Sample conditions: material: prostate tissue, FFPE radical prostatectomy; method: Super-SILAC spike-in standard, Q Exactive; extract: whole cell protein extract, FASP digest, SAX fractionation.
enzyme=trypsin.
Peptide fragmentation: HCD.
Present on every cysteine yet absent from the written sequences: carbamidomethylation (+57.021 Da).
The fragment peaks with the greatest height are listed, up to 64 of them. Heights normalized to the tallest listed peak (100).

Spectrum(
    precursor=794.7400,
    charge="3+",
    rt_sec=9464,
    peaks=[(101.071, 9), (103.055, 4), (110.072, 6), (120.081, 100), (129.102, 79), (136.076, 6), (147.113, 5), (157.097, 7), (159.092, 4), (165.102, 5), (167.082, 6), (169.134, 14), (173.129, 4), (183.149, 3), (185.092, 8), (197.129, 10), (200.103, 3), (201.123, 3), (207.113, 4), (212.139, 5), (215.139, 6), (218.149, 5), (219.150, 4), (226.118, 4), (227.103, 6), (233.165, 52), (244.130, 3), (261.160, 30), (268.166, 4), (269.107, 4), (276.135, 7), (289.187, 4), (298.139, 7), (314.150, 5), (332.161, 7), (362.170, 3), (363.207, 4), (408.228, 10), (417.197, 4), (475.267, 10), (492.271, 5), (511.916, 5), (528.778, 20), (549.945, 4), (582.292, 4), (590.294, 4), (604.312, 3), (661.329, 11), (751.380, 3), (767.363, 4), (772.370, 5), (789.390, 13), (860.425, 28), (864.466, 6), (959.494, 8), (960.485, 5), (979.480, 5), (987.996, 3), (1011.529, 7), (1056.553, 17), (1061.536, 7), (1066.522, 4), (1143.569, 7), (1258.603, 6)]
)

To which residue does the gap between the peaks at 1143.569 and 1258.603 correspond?
Delta = 115.034; match: asparagine (N) with deamidation (residue mass 115.027).

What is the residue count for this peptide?
The peptide has 21 residues.

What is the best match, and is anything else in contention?
FLFVDKNFIN(+0.98)SPVAQADWAAK 0.99

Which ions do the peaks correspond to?
101.071,imm Q
120.081,imm F
129.102,y1-H2O
147.113,y1
157.097,int. SP-CO
159.092,imm W
167.082,int. SP-H2O
169.134,int. PV-CO
185.092,int. SP
197.129,int. PV
200.103,int. AQ
201.123,y2-NH3
218.149,y2
233.165,a2
244.130,int. DK
261.160,b2
268.166,int. PVA
289.187,y3
362.170,int. FVD
408.228,b3
475.267,y4
528.778,y10^2
582.292,int. PVAQAD
590.294,y5
604.312,b5-H2O
661.329,y6
772.370,y7-NH3
789.390,y7
860.425,y8
864.466,b7
959.494,y9
979.480,y18-NH3^2
987.996,y18^2
1011.529,b8
1056.553,y10
1061.536,y19^2
1143.569,y11
1258.603,y12